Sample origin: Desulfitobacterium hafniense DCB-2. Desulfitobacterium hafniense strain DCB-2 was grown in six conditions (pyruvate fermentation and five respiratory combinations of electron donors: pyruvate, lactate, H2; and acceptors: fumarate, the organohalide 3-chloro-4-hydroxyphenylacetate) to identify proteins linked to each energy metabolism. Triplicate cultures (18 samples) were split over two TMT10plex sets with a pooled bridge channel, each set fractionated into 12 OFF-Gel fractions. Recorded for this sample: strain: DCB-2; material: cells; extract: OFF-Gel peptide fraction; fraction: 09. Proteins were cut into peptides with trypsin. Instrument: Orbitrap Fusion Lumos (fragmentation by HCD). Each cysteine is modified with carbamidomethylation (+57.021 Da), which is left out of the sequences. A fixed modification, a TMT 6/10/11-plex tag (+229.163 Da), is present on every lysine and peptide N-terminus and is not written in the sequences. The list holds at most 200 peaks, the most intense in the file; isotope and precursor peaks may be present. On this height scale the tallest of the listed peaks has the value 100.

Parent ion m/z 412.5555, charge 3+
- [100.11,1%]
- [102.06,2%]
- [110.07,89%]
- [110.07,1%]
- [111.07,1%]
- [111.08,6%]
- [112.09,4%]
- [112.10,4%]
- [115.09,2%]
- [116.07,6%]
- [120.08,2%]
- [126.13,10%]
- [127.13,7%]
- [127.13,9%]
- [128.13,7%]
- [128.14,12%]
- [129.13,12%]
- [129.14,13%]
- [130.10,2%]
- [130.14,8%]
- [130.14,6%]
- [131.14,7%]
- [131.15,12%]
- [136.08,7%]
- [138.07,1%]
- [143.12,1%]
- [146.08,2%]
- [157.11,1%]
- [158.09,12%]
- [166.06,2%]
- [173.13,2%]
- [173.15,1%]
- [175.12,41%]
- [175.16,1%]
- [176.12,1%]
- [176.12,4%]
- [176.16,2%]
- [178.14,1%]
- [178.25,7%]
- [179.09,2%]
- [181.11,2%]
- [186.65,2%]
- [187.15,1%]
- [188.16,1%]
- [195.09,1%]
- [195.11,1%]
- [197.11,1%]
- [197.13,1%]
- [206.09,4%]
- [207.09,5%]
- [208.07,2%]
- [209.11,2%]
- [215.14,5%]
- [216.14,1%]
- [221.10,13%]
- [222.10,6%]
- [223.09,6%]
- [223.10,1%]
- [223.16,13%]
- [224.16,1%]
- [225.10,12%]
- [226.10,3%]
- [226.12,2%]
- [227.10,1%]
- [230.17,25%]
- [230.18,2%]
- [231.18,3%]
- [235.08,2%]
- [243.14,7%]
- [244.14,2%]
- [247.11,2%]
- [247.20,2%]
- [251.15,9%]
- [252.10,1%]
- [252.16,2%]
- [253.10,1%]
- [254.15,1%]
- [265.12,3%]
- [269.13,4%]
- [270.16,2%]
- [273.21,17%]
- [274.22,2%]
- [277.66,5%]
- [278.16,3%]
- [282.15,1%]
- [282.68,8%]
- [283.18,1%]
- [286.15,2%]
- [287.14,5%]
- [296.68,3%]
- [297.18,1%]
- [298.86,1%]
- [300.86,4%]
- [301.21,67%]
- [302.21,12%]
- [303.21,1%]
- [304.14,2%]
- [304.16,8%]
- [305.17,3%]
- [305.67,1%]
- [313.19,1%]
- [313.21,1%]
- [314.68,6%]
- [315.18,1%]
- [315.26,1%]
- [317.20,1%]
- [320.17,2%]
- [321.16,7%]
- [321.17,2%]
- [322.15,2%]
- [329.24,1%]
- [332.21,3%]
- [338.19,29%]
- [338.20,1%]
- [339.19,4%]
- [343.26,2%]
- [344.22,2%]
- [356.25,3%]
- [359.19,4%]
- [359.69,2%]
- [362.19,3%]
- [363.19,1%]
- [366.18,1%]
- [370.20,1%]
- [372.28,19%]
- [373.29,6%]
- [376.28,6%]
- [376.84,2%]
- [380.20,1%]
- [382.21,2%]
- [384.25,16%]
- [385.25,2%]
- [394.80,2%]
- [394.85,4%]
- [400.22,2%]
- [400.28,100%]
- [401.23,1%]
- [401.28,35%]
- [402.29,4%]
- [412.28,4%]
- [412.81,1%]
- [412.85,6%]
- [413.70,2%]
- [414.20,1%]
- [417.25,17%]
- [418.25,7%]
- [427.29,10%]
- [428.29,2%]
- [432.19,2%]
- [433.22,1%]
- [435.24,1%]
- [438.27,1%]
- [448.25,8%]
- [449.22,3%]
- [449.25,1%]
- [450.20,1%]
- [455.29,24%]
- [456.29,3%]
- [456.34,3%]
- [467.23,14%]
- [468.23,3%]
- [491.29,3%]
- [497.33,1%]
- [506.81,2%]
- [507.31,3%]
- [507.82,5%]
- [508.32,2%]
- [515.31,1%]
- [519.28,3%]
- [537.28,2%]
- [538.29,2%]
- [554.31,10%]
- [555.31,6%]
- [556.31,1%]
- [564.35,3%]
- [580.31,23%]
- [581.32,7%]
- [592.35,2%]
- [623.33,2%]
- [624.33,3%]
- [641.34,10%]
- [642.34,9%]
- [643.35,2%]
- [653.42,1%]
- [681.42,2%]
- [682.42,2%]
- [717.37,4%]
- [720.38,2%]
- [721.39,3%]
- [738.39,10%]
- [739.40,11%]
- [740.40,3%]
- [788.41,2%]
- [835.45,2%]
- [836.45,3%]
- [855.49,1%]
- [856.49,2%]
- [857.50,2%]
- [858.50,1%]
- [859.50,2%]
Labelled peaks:
175.12,y1 +R
338.19,y2 +Y
467.23,y3 +E
580.31,y4 +L
717.37,y5 +H
359.19,y5^2
788.41,y6 +A
301.21,b1 +A
448.25,b2 +M(ox)
519.28,b3 +A
157.11,y1-H2O
158.09,y1-NH3
320.17,y2-H2O
321.16,y2-NH3
449.22,y3-H2O
450.20,y3-NH3
282.15,y4-NH3^2
384.25,b2-CH4SO
455.29,b3-CH4SO
592.35,b4-CH4SO
273.21,a1
491.29,a3
362.19,internal HLE-H2O
380.20,internal HLE
102.06,imm. E
110.07,imm. H
112.09,imm. R-NH3
136.08,imm. Y
230.17,intact tag
126.13,reporter
127.13,reporter
127.13,reporter
128.13,reporter
128.14,reporter
129.13,reporter
129.14,reporter
130.14,reporter
130.14,reporter
131.14,reporter
131.15,reporter
111.08,imm. H M+1
176.12,y1 M+1
231.18,intact tag M+1
274.22,a1 M+1
302.21,b1 M+1
303.21,b1 M+2
339.19,y2 M+1
359.69,y5^2 M+1
363.19,internal HLE-H2O M+1
385.25,b2-CH4SO M+1
449.25,b2 M+1
456.29,b3-CH4SO M+1
468.23,y3 M+1
581.32,y4 M+1
Shortlist: {"AM(ox)AHLEYR": "99%"}
Mods: oxidation on M2 | Error: +9.3 ppm | Share of listed intensity explained: 49% | Backbone bonds with an ion: 7 of 7 | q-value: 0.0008 | From protein: DNA polymerase I (Dhaf_0971, B8FYE5) | Taxon: Desulfitobacterium hafniense | Precursor neutral mass: 1234.645 Da
Looks chimeric with: AVPPSHIER, 3+, precursor 412.25. Ions: y2 304.16, b2 400.28, y3 417.25, b3 497.33, y4 554.31, y5 641.34, b5 681.42, y6 738.39, y7 835.45